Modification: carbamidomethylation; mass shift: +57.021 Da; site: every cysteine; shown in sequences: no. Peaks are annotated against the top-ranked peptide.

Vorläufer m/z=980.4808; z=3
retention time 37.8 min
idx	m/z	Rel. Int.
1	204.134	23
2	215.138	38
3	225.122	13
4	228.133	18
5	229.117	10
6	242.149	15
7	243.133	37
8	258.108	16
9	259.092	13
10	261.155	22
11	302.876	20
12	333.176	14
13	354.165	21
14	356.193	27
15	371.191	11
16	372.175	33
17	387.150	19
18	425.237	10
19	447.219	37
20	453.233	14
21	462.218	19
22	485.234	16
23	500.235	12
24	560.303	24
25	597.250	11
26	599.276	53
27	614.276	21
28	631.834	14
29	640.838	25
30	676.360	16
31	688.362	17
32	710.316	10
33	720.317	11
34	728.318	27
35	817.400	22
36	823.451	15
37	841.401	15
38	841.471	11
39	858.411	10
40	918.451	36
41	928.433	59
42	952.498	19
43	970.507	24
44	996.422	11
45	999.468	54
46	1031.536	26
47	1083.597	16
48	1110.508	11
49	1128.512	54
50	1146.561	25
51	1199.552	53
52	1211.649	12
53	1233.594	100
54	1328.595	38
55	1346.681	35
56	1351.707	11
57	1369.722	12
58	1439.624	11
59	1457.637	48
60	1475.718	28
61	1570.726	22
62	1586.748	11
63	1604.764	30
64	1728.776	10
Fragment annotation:
y2 +GK 204.134
y3 +E 333.176
y4 +E 462.218
y5 +H 599.276
y6 +E 728.318
y7 +L 841.401
y8 +S 928.433
y9 +A 999.468
y9^2 500.235
y10 +E 1128.512
y11 +A 1199.552
y12 +E 1328.595
y13 +E 1457.637
y14 +L 1570.726
y16 +SA 1728.776
b2 +Q[+0.9840]L 243.133
b3 +E 372.175
b7 841.471
b8 +E 970.507
b9 +L 1083.597
b10 +Q 1211.649
b12 +SA 1369.722
y10-H2O 1110.508
y13-H2O 1439.624
y13-H2O^2 720.317
b2-H2O 225.122
b3-H2O 354.165
b4-H2O 453.233
b7-H2O 823.451
b8-H2O 952.498
b11-H2O^2 640.838
b12-H2O 1351.707
b12-H2O^2 676.360
a2 215.138
internal EV 229.117
internal LQ 242.149
internal EE 259.092
internal ELQ 371.191
Possible identities:
#1 Q[+0.9840]LEVEKLELQSALEEAEASLEHEEGK | very high, 99%
Calculated monoisotopic mass: 2938.4295 Da
Share of listed intensity explained: 59%
Bond coverage: 19 of 25
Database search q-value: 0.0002

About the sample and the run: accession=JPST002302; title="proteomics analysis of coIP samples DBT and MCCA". The sample was taken from Mus musculus. Conditions of this sample: genotype: wild type; treatment: anti-MCCA antibody pull-down. Protease: trypsin. Peptides were fragmented with HCD and the spectra were recorded on Q Exactive.